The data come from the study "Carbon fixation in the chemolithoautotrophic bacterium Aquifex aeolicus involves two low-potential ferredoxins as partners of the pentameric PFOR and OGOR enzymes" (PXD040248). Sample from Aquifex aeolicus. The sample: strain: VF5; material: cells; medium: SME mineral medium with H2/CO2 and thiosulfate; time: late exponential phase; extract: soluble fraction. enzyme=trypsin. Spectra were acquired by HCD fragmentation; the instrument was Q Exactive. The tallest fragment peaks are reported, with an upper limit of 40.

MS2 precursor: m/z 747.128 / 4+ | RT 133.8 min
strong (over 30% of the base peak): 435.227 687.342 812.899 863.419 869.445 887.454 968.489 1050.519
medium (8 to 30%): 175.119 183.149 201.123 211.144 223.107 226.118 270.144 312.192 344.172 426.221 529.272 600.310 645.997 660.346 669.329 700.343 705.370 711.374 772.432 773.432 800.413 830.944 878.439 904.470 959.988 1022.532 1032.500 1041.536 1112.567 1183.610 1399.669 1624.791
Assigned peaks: 175.119: y1+ | 183.149: PI-CO internal | 201.123: SI internal | 211.144: PI internal | 226.118: PQ internal | 312.192: PIT internal | 344.172: b7++ | 435.227: b9-H2O++ | 529.272: b5+ | 600.310: b6+ | 645.997: y17+++ | 660.346: y5+ | 669.329: b7-H2O+ | 687.342: b7+ | 700.343: y12++ | 773.432: y6+ | 812.899: y14++ | 863.419: y15++ | 869.445: b9-H2O+ | 887.454: b9+ | 904.470: y7+ | 959.988: y17-NH3++ | 968.489: y17++ | 1022.532: a10+ | 1032.500: b10-H2O+ | 1041.536: y8+ | 1050.519: b10+ | 1112.567: y9+ | 1183.610: y10+ | 1399.669: y12+ | 1624.791: y14+
Call: RASVDASISYPITPQSEAAHMLGELWR
Estimated probability: 99%
Modified residues: none
Molecular formula: C131H205N37O41S
Calculated mass: 2984.4814 Da
Protein match: Ferredoxin oxidoreductase alpha subunit (forA1, O67254)
Residues whose order the peaks leave open: R1-D5, I8-S9, P11-I12, P14-Q15, S16-E17, G23-W26